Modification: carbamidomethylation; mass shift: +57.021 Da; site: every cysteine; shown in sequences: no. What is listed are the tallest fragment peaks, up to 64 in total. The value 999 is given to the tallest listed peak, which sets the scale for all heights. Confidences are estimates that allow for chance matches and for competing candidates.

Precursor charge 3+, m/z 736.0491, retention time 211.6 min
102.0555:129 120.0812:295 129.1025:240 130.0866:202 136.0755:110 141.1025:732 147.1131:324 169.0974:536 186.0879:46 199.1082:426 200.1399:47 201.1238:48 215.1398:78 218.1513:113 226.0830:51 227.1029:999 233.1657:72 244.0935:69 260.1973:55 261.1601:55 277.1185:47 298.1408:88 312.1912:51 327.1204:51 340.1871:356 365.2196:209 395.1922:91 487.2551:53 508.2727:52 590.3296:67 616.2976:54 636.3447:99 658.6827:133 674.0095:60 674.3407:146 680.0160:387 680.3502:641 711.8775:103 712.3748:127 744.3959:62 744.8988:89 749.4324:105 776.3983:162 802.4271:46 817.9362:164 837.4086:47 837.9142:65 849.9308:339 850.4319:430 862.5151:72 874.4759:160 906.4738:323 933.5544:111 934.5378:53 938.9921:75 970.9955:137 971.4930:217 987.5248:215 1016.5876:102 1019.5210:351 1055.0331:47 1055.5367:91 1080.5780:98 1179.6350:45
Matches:
  PAPEIFENEVM[+15.9949]ALLRDFAK: 0.99
Molecular formula: C100H156N24O30S
Monoisotopic mass: 2205.1140 Da
Precursor error: +5.2 ppm
Bond coverage: 16 of 18
Species: Homo sapiens
Neutral mass: 2205.125 Da
Residues the ladder does not order: N8-E9, R15-D16
Marked peaks: internal PE 227.1029; a2 141.1025; y17+++ iso1 680.3502; b2 169.0974; y14++ iso1 850.4319; internal PE-CO 199.1082; y17+++ 680.0160; internal PEI 340.1871; y17++ 1019.5210; y14++ 849.9308; y1 147.1131; y15++ 906.4738; imm(F) 120.0812; y1-H2O 129.1025; y16++ iso1 971.4930; y17-CH4SO++ 987.5248; y3 365.2196; y1-NH3 130.0866; y14-CH4SO++ 817.9362; y13++ 776.3983; y15-CH4SO++ 874.4759; y16++ 970.9955; imm(E) 102.0555; y12++ iso1 712.3748; y2 218.1513; y8 933.5544; y6 749.4324; y12++ 711.8775; y9-CH4SO 1016.5876; y5 636.3447; y9 1080.5780; b4 395.1922; y18++ iso1 1055.5367; y13-CH4SO++ iso1 744.8988; internal APE 298.1408; y16-CH4SO++ 938.9921; y7 862.5151; internal IF-CO 233.1657; internal EN 244.0935; y10++ 590.3296; y13-CH4SO++ 744.3959; internal IF 261.1601; internal PEIFE 616.2976; internal PEIF 487.2551; b5 508.2727; internal EN-H2O 226.0830; y2-NH3 201.1238; internal FE 277.1185; y18++ 1055.0331; y2-H2O 200.1399

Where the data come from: The biological material was derived from Homo sapiens. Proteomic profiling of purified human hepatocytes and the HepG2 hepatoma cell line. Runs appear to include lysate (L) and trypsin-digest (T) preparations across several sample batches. Digestion of the proteins employed trypsin. Fragmentation: HCD.